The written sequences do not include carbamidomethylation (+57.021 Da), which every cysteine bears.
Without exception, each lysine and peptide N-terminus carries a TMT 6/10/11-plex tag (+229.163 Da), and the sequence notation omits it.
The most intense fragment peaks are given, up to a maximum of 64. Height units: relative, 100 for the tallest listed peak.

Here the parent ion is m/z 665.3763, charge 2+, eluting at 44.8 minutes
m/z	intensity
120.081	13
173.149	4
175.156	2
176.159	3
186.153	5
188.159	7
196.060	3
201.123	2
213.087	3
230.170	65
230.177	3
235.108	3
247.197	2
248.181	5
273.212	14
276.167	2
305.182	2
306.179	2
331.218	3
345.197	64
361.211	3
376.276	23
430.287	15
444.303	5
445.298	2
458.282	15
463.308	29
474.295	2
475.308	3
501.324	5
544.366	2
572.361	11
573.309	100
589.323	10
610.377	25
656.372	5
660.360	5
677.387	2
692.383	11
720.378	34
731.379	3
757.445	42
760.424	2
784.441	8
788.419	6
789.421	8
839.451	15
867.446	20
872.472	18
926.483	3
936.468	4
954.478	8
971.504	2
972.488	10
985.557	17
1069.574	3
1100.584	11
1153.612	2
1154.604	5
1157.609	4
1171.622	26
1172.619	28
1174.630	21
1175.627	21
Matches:
* DIDFFSK	0.99
Calculated monoisotopic mass: 1328.7382 Da | Error: -0.1 ppm | Share of listed intensity explained: 66% | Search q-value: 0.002 | Protein: Similar to CG31653-PA, isoform CRA_a (Bltp3b, A6IFS5) | Species: Rattus norvegicus | Measured neutral mass: 1328.738 Da
Peak assignments: [(376.276, "y1"), (463.308, "y2"), (610.377, "y3"), (757.445, "y4"), (872.472, "y5"), (985.557, "y6"), (345.197, "b1"), (458.282, "b2"), (573.309, "b3"), (720.378, "b4"), (867.446, "b5"), (954.478, "b6"), (445.298, "y2-H2O"), (936.468, "b6-H2O"), (430.287, "a2"), (692.383, "a4"), (839.451, "a5"), (926.483, "a6"), (656.372, "precursor-H2O++"), (235.108, "int(FS)"), (120.081, "imm(F)"), (230.170, "tag ion")]

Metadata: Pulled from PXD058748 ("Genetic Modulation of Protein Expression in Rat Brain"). The biological material was derived from Rattus norvegicus. Enzyme used for proteolysis: trypsin. The peptide ions were fragmented by HCD; the mass spectrometer was Orbitrap Fusion.